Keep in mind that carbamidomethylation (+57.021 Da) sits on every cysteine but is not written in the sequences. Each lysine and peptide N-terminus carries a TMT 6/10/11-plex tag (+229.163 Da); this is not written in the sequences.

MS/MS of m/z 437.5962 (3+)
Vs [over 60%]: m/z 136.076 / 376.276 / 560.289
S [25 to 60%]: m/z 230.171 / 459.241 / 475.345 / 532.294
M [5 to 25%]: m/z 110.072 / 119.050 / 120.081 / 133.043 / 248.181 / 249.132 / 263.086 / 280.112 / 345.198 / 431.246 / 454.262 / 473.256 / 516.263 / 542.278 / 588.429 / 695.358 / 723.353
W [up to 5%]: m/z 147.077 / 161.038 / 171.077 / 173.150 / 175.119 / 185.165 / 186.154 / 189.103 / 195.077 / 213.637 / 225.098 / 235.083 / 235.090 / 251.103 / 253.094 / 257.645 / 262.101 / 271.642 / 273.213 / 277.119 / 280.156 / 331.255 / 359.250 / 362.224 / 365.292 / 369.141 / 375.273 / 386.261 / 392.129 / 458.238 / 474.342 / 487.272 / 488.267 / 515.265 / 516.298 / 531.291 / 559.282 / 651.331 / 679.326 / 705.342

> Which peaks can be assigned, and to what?
- 376.28: y1+ +K
- 475.35: y2+ +V
- 588.43: y3+ +L
- 345.20: b1+ +N(+0.98)
- 459.24: b2+ +N
- 560.29: b3+ +T
- 723.35: b4+ +Y
- 359.25: y1-NH3+
- 542.28: b3-H2O+
- 705.34: b4-H2O+
- 431.25: a2+
- 532.29: a3+
- 695.36: a4+
- 136.08: immonium Y
- 230.17: cleaved tag

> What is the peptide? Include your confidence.
N(+0.98)NTYLVK 95%

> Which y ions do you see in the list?
y1, y2 and y3.

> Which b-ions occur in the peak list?
b1, b2, b3 and b4.

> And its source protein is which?
Protein GOLM2 (Golm2, Q6P2L7), residues 150 to 156.